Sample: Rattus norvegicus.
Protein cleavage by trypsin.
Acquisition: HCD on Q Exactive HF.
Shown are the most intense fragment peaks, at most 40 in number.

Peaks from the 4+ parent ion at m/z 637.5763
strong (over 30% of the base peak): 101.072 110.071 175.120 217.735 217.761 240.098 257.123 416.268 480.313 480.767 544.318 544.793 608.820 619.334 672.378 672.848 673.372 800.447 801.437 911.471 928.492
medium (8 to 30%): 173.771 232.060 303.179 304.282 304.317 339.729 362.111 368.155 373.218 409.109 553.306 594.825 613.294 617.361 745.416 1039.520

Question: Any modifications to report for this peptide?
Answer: Yes, it carries a TMT 6/10/11-plex tag on the N-terminus and oxidation on M10.

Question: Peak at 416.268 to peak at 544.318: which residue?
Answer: A residue mass of 128.059, that of glutamine (Q), matches the observed gap of 128.050.

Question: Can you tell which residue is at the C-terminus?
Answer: Arginine (R).

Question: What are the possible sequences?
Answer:
1. [TMT6plex]-LHHQSQQQQM[Oxidation]QQQQQLQR | secure

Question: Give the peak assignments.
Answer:
y1: 175.120
y2: 303.179
y3: 416.268
y4: 544.318
y5: 672.378
y6: 800.447
y7: 928.492
b2: 480.313
b3: 617.361
b4++: 373.218
b6++: 480.767
b7++: 544.793
b8++: 608.820
b9++: 672.848
y7-NH3: 911.471
y8-NH3: 1039.520
int. QQ: 257.123
imm(Q): 101.072
imm(H): 110.071